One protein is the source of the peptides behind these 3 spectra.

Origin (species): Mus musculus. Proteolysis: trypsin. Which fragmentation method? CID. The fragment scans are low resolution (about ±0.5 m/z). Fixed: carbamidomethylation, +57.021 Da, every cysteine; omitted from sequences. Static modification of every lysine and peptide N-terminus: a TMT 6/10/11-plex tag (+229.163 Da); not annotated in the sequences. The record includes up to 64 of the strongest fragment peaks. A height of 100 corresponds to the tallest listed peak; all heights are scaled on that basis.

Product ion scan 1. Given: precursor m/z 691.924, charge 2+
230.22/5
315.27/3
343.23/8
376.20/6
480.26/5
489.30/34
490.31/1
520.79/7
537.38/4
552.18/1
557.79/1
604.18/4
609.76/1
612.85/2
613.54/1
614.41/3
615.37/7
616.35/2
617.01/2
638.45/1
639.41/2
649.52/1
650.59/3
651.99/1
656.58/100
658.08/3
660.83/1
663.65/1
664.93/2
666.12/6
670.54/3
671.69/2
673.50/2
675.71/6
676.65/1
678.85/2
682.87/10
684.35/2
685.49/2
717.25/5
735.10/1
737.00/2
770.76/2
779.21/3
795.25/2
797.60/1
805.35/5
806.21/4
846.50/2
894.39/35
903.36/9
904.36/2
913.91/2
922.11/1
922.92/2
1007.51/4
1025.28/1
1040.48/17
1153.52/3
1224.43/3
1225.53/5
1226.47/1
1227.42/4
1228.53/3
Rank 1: IHGEIDIK (prob. 0.99)
Fragment assignments:
  315.27 a1
  343.23 b1
  376.20 y1
  480.26 b2
  489.30 y2
  490.31 y2 isotope
  520.79 y7^2
  537.38 b3
  604.18 y3
  666.12 b4
  682.87 p-H2O^2
  717.25 y4
  779.21 b5
  846.50 y5
  894.39 b6
  903.36 y6
  904.36 y6 isotope
  1007.51 b7
  1040.48 y7

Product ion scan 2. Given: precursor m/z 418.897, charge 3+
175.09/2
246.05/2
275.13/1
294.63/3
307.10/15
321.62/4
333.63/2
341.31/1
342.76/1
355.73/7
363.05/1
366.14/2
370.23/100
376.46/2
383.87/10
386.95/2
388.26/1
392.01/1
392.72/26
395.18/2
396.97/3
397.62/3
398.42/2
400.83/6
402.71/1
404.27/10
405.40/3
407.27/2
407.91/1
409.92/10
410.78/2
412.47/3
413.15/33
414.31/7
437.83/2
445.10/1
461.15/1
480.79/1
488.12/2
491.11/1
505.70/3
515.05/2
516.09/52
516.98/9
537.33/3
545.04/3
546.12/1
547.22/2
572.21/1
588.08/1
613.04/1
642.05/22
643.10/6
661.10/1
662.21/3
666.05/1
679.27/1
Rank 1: ASGAPPGGQQR (prob. 0.99)
Fragment assignments:
  175.09 y1
  307.10 b5^2
  321.62 y6^2
  355.73 b6^2
  370.23 y7^2
  383.87 b7^2
  516.09 b4
  516.98 b4 isotope
  545.04 y5
  546.12 y5 isotope
  642.05 y6
  643.10 y6 isotope

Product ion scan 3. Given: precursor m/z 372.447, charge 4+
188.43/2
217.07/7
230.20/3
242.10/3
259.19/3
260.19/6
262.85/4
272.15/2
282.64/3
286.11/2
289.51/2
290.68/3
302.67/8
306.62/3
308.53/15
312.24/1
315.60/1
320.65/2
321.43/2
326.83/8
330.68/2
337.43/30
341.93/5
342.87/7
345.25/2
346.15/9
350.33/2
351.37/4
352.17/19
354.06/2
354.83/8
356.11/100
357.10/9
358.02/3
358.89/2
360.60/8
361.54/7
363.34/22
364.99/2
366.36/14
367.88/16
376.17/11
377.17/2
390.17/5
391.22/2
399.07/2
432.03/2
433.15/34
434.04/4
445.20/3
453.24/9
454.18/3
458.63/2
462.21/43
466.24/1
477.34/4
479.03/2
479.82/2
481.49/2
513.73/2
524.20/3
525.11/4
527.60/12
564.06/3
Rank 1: M[Oxidation]GHAHSGMGK (prob. 0.99)
Fragment assignments:
  352.17 y8^3 or b8^3
  376.17 y1
  433.15 y2
  434.04 y2 isotope
  453.24 b7-H2O^2
  462.21 b7^2
  527.60 y8^2 or b8^2

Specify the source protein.
Synapsin-1 (Syn1, O88935).

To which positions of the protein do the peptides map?
IHGEIDIK (135-142), MGHAHSGMGK (270-279), ASGAPPGGQQR (577-587).

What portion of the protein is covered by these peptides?
They account for 29 of the protein's 706 residues (4%).